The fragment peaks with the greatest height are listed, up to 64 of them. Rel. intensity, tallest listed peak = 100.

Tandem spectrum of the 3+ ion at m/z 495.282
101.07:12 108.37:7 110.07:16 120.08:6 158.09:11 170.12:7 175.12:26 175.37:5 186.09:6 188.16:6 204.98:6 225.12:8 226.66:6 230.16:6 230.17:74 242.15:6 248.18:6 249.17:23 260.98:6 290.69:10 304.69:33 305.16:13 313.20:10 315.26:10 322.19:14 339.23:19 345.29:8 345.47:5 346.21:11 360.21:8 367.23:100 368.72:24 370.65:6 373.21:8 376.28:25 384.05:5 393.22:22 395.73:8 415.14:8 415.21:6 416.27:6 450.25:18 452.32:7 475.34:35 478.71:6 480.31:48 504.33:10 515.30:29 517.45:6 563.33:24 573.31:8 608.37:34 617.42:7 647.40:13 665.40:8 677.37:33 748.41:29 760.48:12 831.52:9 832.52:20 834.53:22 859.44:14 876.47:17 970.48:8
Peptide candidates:
1. (+229.16)-HLQQANIQFR, very high
Mods: a TMT 6/10/11-plex tag on the N-terminus | Share of listed intensity explained: 60% | Backbone bonds with an ion: 9 of 9 | Species: Canis lupus | Peptide ends: one end was not made by the enzyme | Order not shown by the fragments: none
Peak identities: imm. Q = 101.07, imm. H = 110.07, imm. F = 120.08, y1-NH3+ = 158.09, y1+ = 175.12, AN internal = 186.09, cleaved tag = 230.17, LQ internal = 242.15, b3++ = 304.69, y2-NH3+ = 305.16, y2+ = 322.19, a1+ = 339.23, b4-NH3++ = 360.21, b1+ = 367.23, b4++ = 368.72, b5-NH3++ = 395.73, y3+ = 450.25, a2+ = 452.32, b2+ = 480.31, y4+ = 563.33, b8-NH3++ = 573.31, b3+ = 608.37, y5+ = 677.37, y6+ = 748.41, y7-NH3+ = 859.44, y7+ = 876.47

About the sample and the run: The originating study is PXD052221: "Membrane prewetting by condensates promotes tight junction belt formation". Sample from Canis lupus familiaris. Sample details: strain: MDCK-II. Enzymatic digestion was performed using trypsin. Instrument of acquisition: Orbitrap Fusion Lumos.